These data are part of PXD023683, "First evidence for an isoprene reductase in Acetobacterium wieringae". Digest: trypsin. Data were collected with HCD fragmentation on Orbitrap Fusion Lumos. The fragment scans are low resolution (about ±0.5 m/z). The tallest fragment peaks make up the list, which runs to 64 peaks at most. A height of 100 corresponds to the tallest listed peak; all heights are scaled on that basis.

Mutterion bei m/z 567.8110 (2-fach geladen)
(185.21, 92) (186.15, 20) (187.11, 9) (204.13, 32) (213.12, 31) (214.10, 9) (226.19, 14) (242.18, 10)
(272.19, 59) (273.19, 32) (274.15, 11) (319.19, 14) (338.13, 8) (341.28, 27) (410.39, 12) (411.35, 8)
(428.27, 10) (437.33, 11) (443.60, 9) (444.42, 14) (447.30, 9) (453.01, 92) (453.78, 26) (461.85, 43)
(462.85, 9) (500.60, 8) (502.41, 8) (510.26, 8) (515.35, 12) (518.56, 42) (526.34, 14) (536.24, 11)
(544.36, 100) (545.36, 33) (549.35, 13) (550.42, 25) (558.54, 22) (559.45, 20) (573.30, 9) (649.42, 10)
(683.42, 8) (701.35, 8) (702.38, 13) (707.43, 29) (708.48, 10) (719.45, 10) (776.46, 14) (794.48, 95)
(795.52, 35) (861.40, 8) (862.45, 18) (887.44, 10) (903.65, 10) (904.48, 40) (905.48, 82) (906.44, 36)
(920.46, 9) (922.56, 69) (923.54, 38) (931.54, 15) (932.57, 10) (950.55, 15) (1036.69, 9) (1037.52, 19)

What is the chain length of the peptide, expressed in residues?
10 residues in total.

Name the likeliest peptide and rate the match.
VIQSYPKDGK
P(correct): 0.99
Alternatives: -

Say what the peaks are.
mz,ion
204.13,y2 +GK
319.19,y3 +D
447.30,y4 +K
544.36,y5 +P
707.43,y6 +Y
794.48,y7 +S
922.56,y8 +Q
461.85,y8 2+
518.56,y9 2+ +I
213.12,b2 +VI
341.28,b3 +Q
428.27,b4 +S
931.54,b8
526.34,y5-H2O
776.46,y7-H2O
410.39,b4-H2O
573.30,b5-H2O
185.21,a2
545.36,y5 isotope
708.48,y6 isotope
795.52,y7 isotope
923.54,y8 isotope
932.57,b8 isotope